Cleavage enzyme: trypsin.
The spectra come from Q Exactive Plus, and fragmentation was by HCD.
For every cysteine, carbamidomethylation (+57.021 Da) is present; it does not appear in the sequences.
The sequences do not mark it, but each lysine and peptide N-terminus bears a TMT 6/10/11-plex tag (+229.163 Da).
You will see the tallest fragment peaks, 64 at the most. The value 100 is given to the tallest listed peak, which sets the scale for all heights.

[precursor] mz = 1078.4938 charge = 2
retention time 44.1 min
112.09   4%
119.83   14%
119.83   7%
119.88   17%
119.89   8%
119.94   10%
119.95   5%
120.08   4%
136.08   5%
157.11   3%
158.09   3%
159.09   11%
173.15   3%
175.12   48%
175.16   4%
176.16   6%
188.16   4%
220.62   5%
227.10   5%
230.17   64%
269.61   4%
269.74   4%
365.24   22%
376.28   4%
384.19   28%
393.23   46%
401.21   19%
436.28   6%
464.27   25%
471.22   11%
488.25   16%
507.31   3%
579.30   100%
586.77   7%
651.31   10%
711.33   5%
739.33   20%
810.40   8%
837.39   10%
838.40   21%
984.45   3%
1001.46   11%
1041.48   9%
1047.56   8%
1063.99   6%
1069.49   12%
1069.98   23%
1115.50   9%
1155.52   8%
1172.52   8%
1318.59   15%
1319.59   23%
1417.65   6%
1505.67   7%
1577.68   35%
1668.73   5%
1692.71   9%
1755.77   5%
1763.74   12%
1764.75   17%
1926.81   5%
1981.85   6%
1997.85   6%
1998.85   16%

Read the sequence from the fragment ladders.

The precursor ion at m/z 1078.4938 carries charge 2+, so its neutral mass is 2154.973 Da.

From a start of water plus a proton (19.018), the y ions read from the C-terminal end:
y1 175.12: +156.10 = R
y3 401.21: +226.09 = maybe E + P; order not shown
y4 488.25: +87.04 = S
y5 651.31: +163.06 = Y
y6 837.39: +186.08 = W
y7 984.45: +147.06 = F
y8 1041.48: +57.03 = G
y9 1155.52: +114.04 = N
y10 1318.59: +163.07 = Y
y11 1417.65: +99.06 = V
y12 1577.68: +160.03 = C(+57.02)
y13 1692.71: +115.03 = D
y14 1763.74: +71.03 = A
Remaining mass between the last y ion and MH+: 392.24 = Y with the terminal +229.16

In the b series, reading runs from the N-terminus and begins at a proton (1.007):
b1 393.23: +392.22 = Y with the terminal +229.16
b2 464.27: +71.04 = A
b3 579.30: +115.03 = D
b4 739.33: +160.03 = C(+57.02)
b5 838.40: +99.07 = V
b6 1001.46: +163.06 = Y
b7 1115.50: +114.04 = N
b8 1172.52: +57.02 = G
b9 1319.59: +147.07 = F
b10 1505.67: +186.08 = W
b11 1668.73: +163.06 = Y
b12 1755.77: +87.04 = S
b14 1981.85: +226.08 = maybe E + P; order not shown
Mass difference, last b ion to MH+ minus H2O: 156.12 = R

Reading, N- to C-terminus: YADCVYNGFWYS[gap 226.08]R (unresolved stretches are given as masses).

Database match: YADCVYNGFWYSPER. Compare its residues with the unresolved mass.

PE weighs 226.095, for the gap of 226.08.
Whole peptide: calculated 2154.967 Da, measured 2154.973.

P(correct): 99%
What each peak is: 112.09 is R-NH3 immonium; 120.08 is F immonium; 136.08 is Y immonium; 157.11 is y1-H2O; 158.09 is y1-NH3; 159.09 is W immonium; 175.12 is y1; 227.10 is int. PE; 230.17 is cleaved tag; 365.24 is a1; 384.19 is y3-NH3; 393.23 is b1; 401.21 is y3; 436.28 is a2; 464.27 is b2; 471.22 is y4-NH3; 488.25 is y4; 579.30 is b3; 651.31 is y5; 711.33 is a4; 739.33 is b4; 810.40 is a5; 837.39 is y6; 838.40 is b5; 984.45 is y7; 1001.46 is b6; 1041.48 is y8; 1069.49 is prec-H2O++; 1069.98 is prec-NH3++; 1115.50 is b7; 1155.52 is y9; 1172.52 is b8; 1318.59 is y10; 1319.59 is b9; 1417.65 is y11; 1505.67 is b10; 1577.68 is y12; 1668.73 is b11; 1692.71 is y13; 1755.77 is b12; 1763.74 is y14; 1764.75 is y14 13C; 1981.85 is b14